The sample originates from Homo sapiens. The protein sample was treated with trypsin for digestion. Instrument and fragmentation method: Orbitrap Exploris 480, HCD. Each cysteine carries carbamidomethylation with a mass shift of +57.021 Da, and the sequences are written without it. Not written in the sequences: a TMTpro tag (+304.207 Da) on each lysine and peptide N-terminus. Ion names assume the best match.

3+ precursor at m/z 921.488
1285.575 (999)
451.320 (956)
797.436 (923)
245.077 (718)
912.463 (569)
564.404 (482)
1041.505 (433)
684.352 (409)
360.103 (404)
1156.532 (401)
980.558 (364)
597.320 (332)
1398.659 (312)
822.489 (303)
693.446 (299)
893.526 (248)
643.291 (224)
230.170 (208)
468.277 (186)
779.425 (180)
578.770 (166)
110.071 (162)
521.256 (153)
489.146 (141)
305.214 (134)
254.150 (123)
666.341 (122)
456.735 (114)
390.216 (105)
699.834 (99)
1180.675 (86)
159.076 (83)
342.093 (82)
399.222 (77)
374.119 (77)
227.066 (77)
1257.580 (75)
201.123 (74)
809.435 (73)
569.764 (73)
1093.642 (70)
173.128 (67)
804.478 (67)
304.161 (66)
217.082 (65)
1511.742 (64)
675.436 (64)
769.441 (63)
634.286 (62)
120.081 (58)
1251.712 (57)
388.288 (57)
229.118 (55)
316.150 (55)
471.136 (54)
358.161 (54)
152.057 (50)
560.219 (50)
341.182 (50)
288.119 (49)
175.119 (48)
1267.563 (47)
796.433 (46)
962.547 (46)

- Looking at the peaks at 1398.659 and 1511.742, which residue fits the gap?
  It works out to 113.083, which fits leucine or isoleucine (L/I) (residue mass 113.084).

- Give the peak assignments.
  - 159.076: int. AS
- 173.128: int. SI-CO
- 201.123: int. SI
- 217.082: int. ES
- 227.066: int. DE-H2O
- 229.118: int. ID
- 245.077: int. DE
- 288.119: int. SAE
- 305.214: tag ion
- 316.150: int. SID
- 342.093: int. DED-H2O
- 358.161: int. IDE
- 360.103: int. DED
- 374.119: int. EDE
- 451.320: y1
- 468.277: b1
- 489.146: int. DEDE
- 564.404: y2
- 597.320: b2
- 666.341: b3-H2O
- 675.436: y3-H2O
- 684.352: b3
- 693.446: y3
- 769.441: a4
- 779.425: b4-H2O
- 797.436: b4
- 804.478: y4-H2O
- 822.489: y4
- 893.526: y5
- 912.463: b5
- 962.547: y6-H2O
- 980.558: y6
- 1041.505: b6
- 1093.642: y7
- 1156.532: b7
- 1180.675: y8
- 1251.712: y9
- 1257.580: a8
- 1267.563: b8-H2O
- 1285.575: b8
- 1398.659: b9
- 1511.742: b10

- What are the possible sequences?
  YESIDEDELLASLSAEELK
Chance of being right: 99%
Close rivals: none found

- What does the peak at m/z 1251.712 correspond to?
  You are looking at y9 at m/z 1251.712, which corresponds to the last 9 residues (ASLSAEELK), charge 1+.

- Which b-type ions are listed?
  b1, b2, b3, b4, b5, b6, b7, b8, b9 and b10.